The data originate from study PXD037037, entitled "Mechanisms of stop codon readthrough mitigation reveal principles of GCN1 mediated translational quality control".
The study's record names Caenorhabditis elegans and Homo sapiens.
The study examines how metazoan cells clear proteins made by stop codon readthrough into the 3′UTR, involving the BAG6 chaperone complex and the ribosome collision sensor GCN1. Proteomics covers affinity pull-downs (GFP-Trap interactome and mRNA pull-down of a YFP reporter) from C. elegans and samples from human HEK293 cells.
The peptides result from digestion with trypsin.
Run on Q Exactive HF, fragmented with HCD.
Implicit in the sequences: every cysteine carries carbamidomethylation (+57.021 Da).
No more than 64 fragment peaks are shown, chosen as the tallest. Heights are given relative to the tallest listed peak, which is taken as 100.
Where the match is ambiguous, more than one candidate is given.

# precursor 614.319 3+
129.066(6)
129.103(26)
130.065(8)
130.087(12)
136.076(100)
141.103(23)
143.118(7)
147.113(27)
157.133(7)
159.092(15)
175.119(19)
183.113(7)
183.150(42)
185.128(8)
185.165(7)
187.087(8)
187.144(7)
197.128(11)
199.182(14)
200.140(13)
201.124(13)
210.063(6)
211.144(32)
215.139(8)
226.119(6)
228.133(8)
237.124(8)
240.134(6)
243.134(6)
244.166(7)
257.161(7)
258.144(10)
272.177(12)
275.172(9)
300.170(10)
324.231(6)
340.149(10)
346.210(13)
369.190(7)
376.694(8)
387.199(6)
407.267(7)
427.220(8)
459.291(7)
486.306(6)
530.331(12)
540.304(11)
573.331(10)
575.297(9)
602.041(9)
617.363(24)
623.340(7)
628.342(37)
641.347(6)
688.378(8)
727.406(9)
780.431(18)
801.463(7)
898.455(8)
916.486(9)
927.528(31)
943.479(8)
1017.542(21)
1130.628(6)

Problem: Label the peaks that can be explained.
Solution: immonium Y 136.076, a2 183.150, b2 211.144, y1 147.113, y1-H2O 129.103, y6 617.363, y7 780.431, y3 346.210, y1-NH3 130.087, y5 530.331, b5 540.304, int. LT-H2O 197.128, y2-NH3 258.144, y2 275.172, int. LT 215.139, int. AL 185.128, b8 898.455, int. AL-CO 157.133, b6-H2O 623.340, int. LT-CO 187.144, y4 459.291, y2-H2O 257.161, b4-H2O 407.267, b6 641.347, b3 324.231

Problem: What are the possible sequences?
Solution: PLLTDTEQYYSALAQK (very high)

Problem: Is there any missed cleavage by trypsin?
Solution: No missed sites.